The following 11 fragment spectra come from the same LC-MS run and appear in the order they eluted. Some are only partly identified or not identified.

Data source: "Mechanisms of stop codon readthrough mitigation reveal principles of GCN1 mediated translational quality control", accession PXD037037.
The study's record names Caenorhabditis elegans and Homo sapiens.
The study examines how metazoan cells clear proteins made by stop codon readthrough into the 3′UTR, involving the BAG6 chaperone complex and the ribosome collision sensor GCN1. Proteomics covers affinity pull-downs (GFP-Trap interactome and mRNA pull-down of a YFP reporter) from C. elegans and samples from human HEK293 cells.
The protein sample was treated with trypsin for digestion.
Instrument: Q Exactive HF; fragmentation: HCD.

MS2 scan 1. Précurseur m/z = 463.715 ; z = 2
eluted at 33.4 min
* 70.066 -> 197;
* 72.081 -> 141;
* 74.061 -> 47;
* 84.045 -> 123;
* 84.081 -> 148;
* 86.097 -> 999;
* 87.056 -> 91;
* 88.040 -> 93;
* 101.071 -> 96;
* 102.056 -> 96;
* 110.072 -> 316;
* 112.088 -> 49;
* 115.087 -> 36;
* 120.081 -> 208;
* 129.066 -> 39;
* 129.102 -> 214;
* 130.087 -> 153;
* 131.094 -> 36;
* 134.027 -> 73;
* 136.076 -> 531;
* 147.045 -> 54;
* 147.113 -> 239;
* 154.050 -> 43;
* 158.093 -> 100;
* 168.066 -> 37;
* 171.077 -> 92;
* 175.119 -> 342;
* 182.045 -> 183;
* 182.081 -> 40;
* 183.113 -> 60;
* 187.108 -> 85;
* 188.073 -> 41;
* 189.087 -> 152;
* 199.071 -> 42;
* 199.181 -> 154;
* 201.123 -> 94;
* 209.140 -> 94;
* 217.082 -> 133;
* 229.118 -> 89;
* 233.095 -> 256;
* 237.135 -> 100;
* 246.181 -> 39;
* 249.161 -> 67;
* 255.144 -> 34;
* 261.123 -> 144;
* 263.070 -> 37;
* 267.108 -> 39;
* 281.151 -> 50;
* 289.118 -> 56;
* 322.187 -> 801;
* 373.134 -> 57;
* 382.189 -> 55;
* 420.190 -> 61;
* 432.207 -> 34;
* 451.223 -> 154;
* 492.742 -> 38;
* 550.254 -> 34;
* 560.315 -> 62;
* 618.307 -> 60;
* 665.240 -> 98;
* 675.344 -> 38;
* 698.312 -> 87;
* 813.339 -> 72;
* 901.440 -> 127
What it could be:
#1 IDSSFSDR, 0.55
Annotation: 175.119 -> y1 | 698.312 -> y6 | 813.339 -> y7 | 229.118 -> b2 | 550.254 -> b5 | 158.093 -> y1-NH3 | 201.123 -> a2 | 86.097 -> Imm-L/I | 88.040 -> Imm-D | 112.088 -> Imm-R-NH3 | 120.081 -> Imm-F

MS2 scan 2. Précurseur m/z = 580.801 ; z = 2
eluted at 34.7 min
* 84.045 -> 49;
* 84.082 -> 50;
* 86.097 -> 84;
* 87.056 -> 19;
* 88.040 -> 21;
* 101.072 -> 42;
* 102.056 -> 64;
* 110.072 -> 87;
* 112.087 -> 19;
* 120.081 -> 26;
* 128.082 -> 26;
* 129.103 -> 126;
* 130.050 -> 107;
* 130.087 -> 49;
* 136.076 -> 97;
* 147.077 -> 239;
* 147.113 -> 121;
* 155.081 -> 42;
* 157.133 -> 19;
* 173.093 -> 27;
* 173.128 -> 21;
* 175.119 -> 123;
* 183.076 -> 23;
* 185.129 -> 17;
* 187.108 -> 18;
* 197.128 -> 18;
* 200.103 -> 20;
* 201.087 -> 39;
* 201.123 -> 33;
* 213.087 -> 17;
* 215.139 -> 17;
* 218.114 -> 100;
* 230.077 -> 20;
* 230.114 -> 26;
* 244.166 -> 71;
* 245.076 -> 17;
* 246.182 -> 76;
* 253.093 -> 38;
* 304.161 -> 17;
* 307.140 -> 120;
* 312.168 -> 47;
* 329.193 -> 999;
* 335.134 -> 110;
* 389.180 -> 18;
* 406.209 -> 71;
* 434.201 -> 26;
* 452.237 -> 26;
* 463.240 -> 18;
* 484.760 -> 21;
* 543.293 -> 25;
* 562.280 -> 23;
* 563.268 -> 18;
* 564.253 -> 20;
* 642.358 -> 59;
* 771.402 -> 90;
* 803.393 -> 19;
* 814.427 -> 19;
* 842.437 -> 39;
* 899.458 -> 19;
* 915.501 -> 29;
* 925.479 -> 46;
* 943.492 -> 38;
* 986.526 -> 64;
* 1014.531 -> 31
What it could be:
#1 SAAALIDEQSR, 0.25
#2 ASEAERVAAEK, 0.05
More than one peptide fits the precursor and some of the fragments.
Annotation for the first candidate: 175.119 -> y1 | 230.114 -> b3 | 642.358 -> b7 | 771.402 -> b8 | 899.458 -> b9 | 842.437 -> y7-H2O | 84.045 -> Imm-E-H2O | 86.097 -> Imm-L/I | 88.040 -> Imm-D | 101.072 -> Imm-Q | 102.056 -> Imm-E | 112.087 -> Imm-R-NH3

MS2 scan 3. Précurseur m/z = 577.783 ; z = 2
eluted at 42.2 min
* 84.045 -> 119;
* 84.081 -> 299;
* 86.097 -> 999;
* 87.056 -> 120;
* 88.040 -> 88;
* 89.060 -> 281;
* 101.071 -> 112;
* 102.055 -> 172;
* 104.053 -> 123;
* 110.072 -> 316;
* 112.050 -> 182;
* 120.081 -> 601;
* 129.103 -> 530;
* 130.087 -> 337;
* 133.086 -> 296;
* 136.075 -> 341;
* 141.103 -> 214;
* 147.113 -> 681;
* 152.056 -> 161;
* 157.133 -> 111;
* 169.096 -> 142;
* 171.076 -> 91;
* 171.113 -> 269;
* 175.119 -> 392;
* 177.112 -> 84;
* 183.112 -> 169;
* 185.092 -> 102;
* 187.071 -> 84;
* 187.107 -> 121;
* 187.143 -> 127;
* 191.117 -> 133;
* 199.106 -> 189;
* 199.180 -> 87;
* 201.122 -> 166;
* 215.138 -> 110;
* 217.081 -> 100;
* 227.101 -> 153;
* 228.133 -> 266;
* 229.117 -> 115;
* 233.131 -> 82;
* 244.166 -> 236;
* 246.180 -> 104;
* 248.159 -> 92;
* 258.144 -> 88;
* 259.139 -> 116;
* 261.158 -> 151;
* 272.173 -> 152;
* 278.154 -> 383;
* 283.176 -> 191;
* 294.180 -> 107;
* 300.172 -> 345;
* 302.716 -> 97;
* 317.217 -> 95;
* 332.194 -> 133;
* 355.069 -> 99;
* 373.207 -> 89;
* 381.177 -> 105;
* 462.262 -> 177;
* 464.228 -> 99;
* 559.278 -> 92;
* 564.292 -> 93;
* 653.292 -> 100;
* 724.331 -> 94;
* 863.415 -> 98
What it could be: none found

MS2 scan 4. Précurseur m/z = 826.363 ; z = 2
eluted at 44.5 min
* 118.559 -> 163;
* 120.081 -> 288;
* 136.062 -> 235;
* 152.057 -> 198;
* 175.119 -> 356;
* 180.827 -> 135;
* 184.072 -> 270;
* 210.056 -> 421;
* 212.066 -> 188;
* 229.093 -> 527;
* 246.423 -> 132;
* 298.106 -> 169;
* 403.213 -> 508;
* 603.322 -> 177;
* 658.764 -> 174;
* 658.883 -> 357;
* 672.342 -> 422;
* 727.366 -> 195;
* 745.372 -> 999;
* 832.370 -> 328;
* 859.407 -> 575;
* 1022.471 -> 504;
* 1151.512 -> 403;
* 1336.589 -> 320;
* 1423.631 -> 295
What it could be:
#1 NNSGQEYNPSSAPMR, 0.99
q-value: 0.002
Protein match: Uncharacterized protein (C05D9.7, Q9GYK1)
Annotation: 175.119 -> y1 | 403.213 -> y3 | 745.372 -> y7 | 859.407 -> y8 | 1022.471 -> y9 | 1151.512 -> y10 | 1336.589 -> y12 | 1423.631 -> y13 | 229.093 -> b2 | 212.066 -> b2-NH3

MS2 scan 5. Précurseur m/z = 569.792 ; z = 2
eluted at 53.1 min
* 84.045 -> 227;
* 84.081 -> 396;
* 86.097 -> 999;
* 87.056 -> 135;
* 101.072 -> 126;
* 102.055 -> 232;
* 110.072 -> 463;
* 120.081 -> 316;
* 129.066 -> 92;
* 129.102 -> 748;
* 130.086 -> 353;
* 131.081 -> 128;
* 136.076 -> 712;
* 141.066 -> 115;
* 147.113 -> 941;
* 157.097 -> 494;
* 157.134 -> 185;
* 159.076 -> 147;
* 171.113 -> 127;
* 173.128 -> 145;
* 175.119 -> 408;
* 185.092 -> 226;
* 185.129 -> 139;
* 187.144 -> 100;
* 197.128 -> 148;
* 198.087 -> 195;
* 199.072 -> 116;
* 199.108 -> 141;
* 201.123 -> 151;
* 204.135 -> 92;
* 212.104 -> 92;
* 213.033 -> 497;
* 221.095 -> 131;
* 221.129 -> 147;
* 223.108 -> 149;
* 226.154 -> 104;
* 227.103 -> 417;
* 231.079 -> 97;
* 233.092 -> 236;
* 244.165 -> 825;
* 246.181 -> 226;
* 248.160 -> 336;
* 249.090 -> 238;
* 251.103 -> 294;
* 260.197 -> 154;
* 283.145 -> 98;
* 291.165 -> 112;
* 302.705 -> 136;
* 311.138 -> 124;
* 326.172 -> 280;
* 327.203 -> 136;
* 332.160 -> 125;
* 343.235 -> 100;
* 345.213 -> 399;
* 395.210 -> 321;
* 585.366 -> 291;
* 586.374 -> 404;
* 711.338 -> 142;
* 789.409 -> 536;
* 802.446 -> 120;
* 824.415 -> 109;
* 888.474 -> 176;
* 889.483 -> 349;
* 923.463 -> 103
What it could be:
#1 YSVPNSSLSGK, 0.80
Annotation: 147.113 -> y1 | 204.135 -> y2 | 291.165 -> y3 | 789.409 -> y8 | 395.210 -> y8++ | 888.474 -> y9 | 251.103 -> b2 | 129.102 -> y1-H2O | 130.086 -> y1-NH3 | 233.092 -> b2-H2O | 332.160 -> b3-H2O | 223.108 -> a2 | 84.081 -> Imm-K-NH3 | 86.097 -> Imm-L/I | 87.056 -> Imm-N | 136.076 -> Imm-Y

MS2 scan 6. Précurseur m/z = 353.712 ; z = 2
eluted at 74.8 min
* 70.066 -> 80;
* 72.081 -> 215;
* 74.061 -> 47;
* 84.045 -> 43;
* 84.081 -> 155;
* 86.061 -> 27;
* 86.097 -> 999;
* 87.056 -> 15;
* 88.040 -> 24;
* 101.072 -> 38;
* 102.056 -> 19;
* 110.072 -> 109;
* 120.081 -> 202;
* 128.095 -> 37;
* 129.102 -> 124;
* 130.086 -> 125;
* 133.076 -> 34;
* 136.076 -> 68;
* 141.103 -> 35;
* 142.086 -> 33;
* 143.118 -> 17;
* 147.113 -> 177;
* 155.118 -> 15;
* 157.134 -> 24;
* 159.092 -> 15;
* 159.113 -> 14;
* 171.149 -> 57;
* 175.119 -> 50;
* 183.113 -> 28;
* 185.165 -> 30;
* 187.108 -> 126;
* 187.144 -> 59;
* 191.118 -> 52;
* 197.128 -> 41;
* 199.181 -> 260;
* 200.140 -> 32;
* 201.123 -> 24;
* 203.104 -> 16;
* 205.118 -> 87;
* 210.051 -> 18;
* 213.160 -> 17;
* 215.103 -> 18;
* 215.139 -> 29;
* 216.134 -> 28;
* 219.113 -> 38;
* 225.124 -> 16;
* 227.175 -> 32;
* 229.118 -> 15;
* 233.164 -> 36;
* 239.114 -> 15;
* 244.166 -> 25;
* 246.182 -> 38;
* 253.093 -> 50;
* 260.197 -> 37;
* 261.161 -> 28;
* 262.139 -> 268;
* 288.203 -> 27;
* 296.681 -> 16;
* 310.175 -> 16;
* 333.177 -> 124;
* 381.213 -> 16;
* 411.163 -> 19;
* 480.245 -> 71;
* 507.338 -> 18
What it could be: unassigned

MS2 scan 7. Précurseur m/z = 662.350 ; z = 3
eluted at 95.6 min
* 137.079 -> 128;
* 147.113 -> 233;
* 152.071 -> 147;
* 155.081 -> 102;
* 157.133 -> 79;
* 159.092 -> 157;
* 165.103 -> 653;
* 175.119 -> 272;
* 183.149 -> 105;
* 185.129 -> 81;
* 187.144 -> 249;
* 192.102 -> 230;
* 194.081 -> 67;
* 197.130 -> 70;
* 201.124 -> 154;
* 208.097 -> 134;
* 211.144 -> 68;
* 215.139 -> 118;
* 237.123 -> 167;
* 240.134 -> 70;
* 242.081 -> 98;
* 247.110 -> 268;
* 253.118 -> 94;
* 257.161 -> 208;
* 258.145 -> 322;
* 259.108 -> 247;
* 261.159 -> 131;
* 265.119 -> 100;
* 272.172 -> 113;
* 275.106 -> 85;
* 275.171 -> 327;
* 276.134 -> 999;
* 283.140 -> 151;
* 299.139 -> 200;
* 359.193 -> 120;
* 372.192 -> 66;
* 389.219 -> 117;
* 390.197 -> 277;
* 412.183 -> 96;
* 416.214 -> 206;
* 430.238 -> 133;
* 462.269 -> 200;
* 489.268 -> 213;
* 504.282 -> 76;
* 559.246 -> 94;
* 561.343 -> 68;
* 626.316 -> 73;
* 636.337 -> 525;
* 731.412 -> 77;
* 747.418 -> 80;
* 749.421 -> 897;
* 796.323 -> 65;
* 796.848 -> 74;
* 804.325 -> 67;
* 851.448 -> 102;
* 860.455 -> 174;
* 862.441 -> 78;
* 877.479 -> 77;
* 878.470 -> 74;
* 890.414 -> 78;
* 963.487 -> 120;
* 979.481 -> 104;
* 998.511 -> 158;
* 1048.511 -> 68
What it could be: unidentified

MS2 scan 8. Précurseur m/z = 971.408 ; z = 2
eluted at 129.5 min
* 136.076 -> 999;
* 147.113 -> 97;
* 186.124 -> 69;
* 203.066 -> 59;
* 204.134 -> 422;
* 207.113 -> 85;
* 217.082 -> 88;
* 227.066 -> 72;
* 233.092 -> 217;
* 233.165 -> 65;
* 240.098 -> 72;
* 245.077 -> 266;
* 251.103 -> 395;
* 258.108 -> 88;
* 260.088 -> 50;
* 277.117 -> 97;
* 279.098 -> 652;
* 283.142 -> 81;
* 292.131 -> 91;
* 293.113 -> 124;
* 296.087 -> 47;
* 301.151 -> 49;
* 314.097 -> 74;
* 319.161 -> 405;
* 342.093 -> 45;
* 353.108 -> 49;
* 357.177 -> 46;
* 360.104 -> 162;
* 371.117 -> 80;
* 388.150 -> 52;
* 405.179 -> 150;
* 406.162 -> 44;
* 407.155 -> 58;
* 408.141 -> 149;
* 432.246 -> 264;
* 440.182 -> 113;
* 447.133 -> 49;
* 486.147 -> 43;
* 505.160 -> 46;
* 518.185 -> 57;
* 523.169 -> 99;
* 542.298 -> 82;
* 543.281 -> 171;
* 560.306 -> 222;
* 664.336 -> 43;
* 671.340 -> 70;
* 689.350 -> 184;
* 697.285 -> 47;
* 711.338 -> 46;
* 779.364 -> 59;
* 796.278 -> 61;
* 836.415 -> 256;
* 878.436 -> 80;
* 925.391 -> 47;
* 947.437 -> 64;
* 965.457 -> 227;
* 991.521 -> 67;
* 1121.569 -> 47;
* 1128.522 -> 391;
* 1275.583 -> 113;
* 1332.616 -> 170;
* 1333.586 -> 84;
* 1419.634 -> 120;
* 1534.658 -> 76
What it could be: no peptide assigned

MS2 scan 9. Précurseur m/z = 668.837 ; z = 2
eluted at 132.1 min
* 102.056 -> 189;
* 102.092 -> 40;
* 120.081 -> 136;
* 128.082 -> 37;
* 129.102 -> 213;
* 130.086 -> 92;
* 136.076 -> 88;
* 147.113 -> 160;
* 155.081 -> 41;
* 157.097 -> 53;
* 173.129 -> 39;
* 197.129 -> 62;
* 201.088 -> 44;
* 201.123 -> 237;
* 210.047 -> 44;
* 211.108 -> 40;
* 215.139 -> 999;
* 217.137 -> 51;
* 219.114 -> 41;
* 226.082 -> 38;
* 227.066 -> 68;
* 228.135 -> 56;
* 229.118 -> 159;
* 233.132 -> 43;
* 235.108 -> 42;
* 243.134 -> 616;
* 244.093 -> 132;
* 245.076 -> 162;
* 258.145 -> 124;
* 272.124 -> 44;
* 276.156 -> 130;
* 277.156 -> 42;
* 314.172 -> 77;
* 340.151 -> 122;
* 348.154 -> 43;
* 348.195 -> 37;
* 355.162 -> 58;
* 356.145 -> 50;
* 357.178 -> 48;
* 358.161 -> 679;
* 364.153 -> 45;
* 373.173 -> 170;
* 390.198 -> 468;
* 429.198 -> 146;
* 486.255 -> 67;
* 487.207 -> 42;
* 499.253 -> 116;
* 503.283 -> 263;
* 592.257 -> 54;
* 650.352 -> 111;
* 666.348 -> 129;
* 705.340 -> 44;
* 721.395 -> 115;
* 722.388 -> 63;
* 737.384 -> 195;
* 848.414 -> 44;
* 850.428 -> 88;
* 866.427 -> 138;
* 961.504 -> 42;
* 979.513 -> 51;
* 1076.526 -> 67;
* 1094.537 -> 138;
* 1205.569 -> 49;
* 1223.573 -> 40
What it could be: no reliable match

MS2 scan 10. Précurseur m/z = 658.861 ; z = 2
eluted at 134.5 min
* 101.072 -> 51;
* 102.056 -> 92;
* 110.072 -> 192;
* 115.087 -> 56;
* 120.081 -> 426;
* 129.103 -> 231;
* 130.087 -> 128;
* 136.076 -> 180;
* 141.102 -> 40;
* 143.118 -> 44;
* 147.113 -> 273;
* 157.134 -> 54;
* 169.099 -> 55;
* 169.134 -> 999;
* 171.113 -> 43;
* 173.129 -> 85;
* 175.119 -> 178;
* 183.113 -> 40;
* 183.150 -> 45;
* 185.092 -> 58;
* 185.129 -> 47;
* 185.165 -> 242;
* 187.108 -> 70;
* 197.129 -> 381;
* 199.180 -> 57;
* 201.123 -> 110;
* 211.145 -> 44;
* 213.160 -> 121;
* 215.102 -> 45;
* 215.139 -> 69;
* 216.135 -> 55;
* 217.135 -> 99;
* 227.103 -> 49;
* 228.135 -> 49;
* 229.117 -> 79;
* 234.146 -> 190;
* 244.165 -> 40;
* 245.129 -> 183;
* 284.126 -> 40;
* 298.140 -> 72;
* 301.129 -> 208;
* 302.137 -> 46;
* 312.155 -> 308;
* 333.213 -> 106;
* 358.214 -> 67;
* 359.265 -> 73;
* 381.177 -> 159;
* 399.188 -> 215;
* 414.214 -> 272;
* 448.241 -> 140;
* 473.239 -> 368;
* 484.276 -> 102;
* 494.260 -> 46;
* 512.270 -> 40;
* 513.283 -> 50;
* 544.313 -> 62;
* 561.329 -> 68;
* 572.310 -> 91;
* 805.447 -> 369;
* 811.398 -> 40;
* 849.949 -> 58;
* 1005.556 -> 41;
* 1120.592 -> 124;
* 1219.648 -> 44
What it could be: unassigned

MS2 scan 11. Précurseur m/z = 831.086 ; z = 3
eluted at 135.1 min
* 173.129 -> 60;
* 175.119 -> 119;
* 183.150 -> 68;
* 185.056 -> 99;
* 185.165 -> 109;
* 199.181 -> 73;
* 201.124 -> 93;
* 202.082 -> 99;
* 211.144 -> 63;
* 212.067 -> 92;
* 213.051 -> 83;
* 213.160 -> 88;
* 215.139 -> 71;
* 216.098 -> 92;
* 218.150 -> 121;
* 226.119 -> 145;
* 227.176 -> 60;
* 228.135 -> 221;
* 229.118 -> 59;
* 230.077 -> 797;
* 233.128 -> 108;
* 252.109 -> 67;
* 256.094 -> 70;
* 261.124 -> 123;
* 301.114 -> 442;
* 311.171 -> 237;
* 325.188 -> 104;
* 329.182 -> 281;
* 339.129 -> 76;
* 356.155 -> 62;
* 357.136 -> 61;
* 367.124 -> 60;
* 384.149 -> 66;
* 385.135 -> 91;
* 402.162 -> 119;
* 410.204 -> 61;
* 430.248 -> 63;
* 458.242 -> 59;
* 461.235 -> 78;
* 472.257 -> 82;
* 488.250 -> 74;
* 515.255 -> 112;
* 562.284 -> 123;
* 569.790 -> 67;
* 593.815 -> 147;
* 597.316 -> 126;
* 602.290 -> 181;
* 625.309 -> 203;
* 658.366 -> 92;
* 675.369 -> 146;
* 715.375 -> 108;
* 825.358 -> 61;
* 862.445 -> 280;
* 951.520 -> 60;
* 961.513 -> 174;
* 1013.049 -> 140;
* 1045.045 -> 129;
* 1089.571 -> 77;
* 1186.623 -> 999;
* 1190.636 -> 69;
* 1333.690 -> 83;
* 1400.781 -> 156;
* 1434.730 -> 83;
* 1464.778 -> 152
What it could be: no confident match